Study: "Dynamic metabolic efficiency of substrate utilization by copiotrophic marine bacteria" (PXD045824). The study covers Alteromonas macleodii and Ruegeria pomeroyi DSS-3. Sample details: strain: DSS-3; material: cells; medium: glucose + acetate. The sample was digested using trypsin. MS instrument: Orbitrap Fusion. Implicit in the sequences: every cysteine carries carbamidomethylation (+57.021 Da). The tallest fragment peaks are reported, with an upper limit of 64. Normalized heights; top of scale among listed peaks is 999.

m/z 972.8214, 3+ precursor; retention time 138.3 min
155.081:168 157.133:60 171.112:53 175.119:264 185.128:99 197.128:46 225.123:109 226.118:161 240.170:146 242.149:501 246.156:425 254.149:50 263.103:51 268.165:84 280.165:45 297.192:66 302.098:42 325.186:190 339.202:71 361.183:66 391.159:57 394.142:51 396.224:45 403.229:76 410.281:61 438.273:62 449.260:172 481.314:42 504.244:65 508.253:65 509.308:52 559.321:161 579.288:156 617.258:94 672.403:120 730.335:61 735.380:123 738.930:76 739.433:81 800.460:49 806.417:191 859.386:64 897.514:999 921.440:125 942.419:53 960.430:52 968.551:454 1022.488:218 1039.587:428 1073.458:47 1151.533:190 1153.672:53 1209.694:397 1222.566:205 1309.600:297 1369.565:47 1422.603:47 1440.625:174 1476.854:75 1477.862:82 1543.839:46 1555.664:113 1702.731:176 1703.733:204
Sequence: ALADDMLETMYDAPGIGLAAPQIGVLDR (confidence 99%)
Molecular formula: C127H206N32O42S2 | Precursor error: +0.5 ppm | Explained intensity: 54% | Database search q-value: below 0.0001 | From protein: Peptide deformylase (def-3, Q5LNI5) | Location: 29-56 | Taxon: Ruegeria pomeroyi
Fragment ions:
155.081	internal PG
157.133	a2
171.112	internal GI
175.119	y1
185.128	b2
226.118	internal PQ
268.165	internal PGI
280.165	y5²⁺
302.098	internal ADD
325.186	internal PGIG
339.202	internal PQI
396.224	internal PQIG
403.229	y3
438.273	internal PGIGL
449.260	y8²⁺
509.308	internal PGIGLA
559.321	y5
617.258	b6
672.403	y6
738.930	y15²⁺
739.433	y15²⁺ isotope
800.460	y7
859.386	b8
897.514	y8
942.419	b9-H2O
960.430	b9
968.551	y9
1039.587	y10
1073.458	b10-H2O
1209.694	y12
1369.565	b12
1476.854	y15
1477.862	y15 isotope
Probably co-isolated: LQFDMSAETDAGVAFDAR/2 at m/z 972.44, with b2 242.149, y2 246.156, y3 361.183, b4 504.244, y4 508.253, y5 579.288, y7 735.380, y8 806.417, y9 921.440, y10 1022.488, y11 1151.533, y12 1222.566, y13 1309.600, y15 1555.664, y16 1702.731